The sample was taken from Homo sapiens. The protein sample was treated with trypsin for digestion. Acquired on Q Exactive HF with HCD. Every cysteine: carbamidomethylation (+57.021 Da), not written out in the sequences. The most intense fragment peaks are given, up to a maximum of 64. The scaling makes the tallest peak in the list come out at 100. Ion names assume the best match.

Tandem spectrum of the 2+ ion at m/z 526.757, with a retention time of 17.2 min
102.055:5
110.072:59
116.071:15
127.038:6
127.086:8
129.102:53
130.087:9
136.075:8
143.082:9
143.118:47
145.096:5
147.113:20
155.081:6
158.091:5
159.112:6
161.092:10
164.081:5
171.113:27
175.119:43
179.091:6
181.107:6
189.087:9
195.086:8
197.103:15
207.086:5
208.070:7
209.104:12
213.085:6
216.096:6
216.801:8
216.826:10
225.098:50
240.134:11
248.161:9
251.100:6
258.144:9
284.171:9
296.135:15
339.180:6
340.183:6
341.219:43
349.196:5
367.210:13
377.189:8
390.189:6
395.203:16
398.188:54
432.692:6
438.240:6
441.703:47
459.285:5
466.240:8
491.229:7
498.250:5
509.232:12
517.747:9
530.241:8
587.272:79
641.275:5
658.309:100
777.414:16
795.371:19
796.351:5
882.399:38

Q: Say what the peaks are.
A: 175.119 -> y1; 587.272 -> y5; 658.309 -> y6; 795.371 -> y7; 398.188 -> y7^2+; 882.399 -> y8; 441.703 -> y8^2+; 171.113 -> b2; 258.144 -> b3; 395.203 -> b4; 466.240 -> b5; 158.091 -> y1-17; 240.134 -> b3-18; 377.189 -> b4-18; 143.118 -> a2; 367.210 -> a4; 517.747 -> parent-18^2+; 181.107 -> int. HA-28; 197.103 -> int. SH-28; 207.086 -> int. SH-18; 209.104 -> int. HA; 216.096 -> int. AGS; 225.098 -> int. SH; 296.135 -> int. SHA; 110.072 -> imm. H

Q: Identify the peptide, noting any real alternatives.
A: AVSHAGSMHR
ID confidence: secure, 99%

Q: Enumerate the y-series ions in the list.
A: y1, y5, y6, y7 and y8.

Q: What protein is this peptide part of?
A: Nck-associated protein 1 (NCKAP1, Q9Y2A7), residues 331 to 340.